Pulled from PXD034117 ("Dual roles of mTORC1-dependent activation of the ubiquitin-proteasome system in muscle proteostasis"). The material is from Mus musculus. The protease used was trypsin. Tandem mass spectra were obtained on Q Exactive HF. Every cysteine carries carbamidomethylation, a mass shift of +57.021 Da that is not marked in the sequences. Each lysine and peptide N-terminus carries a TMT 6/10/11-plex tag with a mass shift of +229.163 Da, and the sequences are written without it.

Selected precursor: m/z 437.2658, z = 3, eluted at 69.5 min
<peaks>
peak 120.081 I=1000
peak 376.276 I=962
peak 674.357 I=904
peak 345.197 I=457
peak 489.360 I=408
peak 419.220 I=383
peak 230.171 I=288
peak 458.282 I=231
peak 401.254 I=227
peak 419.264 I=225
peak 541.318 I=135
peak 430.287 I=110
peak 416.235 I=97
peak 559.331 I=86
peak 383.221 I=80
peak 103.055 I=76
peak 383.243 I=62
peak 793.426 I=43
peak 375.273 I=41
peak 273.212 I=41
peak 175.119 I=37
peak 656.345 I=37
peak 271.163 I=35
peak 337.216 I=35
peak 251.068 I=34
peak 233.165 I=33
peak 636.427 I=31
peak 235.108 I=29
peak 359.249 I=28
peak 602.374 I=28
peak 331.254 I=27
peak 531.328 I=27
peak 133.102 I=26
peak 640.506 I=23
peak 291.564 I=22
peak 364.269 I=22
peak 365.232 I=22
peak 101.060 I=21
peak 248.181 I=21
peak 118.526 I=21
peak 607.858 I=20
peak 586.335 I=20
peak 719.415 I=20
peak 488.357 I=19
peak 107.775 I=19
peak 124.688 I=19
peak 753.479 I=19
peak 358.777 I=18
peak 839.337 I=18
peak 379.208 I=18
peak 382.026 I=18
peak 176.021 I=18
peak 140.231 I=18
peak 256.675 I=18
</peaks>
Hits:
#1 DLTDFLK, 0.98
Elemental formula: C55[13C]8H102N10[15N]2O17; Explained intensity: 70%; Bond coverage: 6 of 6; From protein: Collagen alpha-3(VI) chain (Col6a3, E9PWQ3); Taxon: Mus musculus; Observed mass: 1308.776 Da; Order taken from the database: none
Ion assignments: [(120.081, "Imm-F"), (230.171, "tag ion"), (345.197, "b1"), (359.249, "y1-17"), (376.276, "y1"), (430.287, "a2"), (458.282, "b2"), (489.360, "y2"), (541.318, "b3-18"), (559.331, "b3"), (636.427, "y3"), (656.345, "b4-18"), (674.357, "b4")]